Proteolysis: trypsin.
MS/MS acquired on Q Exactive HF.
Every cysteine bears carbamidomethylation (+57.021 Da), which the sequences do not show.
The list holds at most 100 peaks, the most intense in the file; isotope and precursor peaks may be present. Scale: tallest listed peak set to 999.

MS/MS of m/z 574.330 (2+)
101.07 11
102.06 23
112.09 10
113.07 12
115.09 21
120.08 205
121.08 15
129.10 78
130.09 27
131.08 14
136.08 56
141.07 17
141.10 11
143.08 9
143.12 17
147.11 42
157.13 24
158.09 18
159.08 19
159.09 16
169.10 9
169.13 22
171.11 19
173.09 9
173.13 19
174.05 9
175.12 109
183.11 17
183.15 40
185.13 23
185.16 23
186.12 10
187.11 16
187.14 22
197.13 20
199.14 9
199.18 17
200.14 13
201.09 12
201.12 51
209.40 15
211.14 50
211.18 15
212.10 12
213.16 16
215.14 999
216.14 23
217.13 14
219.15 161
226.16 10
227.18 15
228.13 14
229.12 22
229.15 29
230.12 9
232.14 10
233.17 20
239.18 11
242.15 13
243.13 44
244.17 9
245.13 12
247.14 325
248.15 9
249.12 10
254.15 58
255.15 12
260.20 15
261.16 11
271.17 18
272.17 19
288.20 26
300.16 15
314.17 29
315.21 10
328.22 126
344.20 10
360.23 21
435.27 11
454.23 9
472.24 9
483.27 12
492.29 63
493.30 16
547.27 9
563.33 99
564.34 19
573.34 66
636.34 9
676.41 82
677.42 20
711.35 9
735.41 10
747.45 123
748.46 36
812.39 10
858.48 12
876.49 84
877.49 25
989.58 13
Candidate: GTLEALAGFIR
Certainty: 99%
Monoisotopic mass: 1146.6397 Da
Intensity explained: 29%
Cleavages seen: 9 of 10
Precursor neutral mass: 1146.645 Da
Stretches of unproven order: G1-T2
What each peak is: {"102.06": "immonium E", "112.09": "immonium R-NH3", "120.08": "immonium F", "121.08": "immonium F iso1", "131.08": "a2", "141.07": "b2-H2O", "158.09": "y1-NH3", "159.08": "b2", "175.12": "y1", "242.15": "internal LAG", "244.17": "a3", "254.15": "b3-H2O", "271.17": "y2-NH3", "288.20": "y2", "314.17": "internal LEA", "435.27": "y3", "454.23": "b5-H2O", "472.24": "b5", "492.29": "y4", "493.30": "y4 iso1", "563.33": "y5", "564.34": "y5 iso1", "676.41": "y6", "677.42": "y6 iso1", "747.45": "y7", "748.46": "y7 iso1", "858.48": "y8-H2O", "876.49": "y8", "877.49": "y8 iso1", "989.58": "y9"}